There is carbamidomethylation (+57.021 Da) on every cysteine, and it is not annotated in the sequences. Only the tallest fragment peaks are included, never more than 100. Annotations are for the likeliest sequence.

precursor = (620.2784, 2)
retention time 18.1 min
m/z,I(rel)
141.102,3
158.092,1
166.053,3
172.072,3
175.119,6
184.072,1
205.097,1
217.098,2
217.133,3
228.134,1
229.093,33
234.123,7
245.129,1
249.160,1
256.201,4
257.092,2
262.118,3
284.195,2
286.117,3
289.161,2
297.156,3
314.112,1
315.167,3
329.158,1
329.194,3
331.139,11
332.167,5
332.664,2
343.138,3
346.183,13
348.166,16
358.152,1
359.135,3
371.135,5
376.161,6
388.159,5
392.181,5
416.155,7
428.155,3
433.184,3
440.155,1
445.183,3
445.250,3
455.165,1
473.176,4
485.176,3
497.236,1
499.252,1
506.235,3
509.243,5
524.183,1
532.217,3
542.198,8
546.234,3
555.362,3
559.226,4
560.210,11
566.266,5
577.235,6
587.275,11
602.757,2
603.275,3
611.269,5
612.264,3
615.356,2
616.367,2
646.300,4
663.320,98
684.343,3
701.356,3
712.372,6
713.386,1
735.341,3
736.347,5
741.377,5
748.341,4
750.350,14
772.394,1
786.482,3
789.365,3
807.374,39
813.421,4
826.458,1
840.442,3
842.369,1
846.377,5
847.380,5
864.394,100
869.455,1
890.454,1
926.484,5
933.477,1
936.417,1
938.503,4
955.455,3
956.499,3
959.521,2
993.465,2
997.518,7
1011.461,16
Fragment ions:
864.394 y10
663.320 y7
807.374 y9
229.093 b3
348.166 a4
1011.461 y11
750.350 y8
346.183 y4
560.210 b7-NH3
416.155 b5-NH3
234.123 int(NF-CO)
175.119 y1
376.161 b4
577.235 b7
509.243 y5
611.269 p-H2O²⁺
566.266 y6
332.167 y7²⁺
846.377 y10-H2O
473.176 b6-NH3
559.226 b7-H2O
646.300 y7-NH3
506.235 y11²⁺
172.072 int(GN)
262.118 int(NF)
433.184 b5
359.135 b4-NH3
789.365 y9-H2O
289.161 y3
205.097 int(FG)
358.152 b4-H2O
329.158 y4-NH3
158.092 y1-NH3
Likeliest peptide: GGNFGGSPGYGGGR - secure
Modifications: none
Precursor mass error: -0.5 ppm
Matched intensity: 68%
Backbone bonds with an ion: 10 of 13
Source protein: Heterogeneous nuclear ribonucleoproteins A2/B1 (HNRNPA2B1, P22626)
Position in protein: 253-266
Species: Homo sapiens
Neutral mass: 1238.542 Da

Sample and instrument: Origin (species): Homo sapiens. Sample details: run type: fraction series; strain: Jurkat; material: cell lysate; extract: ubiquitinated peptides (COFRADIC enrichment); method: Q Exactive. The fragments were produced by HCD.